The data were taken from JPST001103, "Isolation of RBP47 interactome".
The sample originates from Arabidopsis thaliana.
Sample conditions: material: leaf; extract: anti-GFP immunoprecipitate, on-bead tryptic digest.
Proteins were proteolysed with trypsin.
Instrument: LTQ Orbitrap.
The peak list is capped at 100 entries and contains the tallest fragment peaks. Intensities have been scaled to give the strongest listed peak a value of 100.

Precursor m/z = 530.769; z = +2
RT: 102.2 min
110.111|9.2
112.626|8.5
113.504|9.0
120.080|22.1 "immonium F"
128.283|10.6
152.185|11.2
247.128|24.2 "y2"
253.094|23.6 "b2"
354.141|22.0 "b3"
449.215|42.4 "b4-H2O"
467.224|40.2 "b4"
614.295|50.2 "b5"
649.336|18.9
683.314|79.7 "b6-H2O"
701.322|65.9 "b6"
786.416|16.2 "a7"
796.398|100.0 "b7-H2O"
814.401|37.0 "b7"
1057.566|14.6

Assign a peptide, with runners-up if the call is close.
DHTIFSLID
Estimated confidence: 99%
Other possibilities: none found